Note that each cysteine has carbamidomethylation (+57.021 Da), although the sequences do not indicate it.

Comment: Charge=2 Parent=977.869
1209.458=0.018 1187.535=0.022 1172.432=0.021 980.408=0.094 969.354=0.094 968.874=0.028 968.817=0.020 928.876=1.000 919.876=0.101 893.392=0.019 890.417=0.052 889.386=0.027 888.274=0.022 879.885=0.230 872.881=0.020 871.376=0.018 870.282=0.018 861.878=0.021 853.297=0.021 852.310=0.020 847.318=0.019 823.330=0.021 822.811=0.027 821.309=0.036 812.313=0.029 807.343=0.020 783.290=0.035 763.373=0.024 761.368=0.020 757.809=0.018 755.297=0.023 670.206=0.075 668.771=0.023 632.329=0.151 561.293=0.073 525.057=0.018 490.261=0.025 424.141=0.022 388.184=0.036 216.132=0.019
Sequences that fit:
1) SKGDS(+79.97)DIS(+79.97)DEEAAQQSK: 90%
2) S(+79.97)KGDSDIS(+79.97)DEEAAQQSK: 5%
Mods: phosphorylation on S5 and phosphorylation on S8
Chemical formula: C70H117N21O40P2
Calculated mass: 1953.7242 Da
Intensity explained: 68%
Order taken from the database: S1-K2, G3-D4, S5-D6, S8-D9, Q14-K17
Fragment assignments, assuming the first: 216.132: b2 | 388.184: b4 | 490.261: y4 | 561.293: y5 | 632.329: y6 | 670.206: b6 | 761.368: y7 | 783.290: b7 | 812.313: b15-H3PO4++ | 821.309: y15-H3PO4++ | 852.310: b8-H3PO4 | 870.282: y15++ | 890.417: y8 | 928.876: precursor-H3PO4++ | 968.874: precursor-H2O++ | 969.354: precursor-NH3++ | 1172.432: y10 | 1187.535: y11-H3PO4

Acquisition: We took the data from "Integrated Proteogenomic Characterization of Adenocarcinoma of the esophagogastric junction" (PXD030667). The origin of the sample is Homo sapiens. Digestion: trypsin. Spectra from autoflex.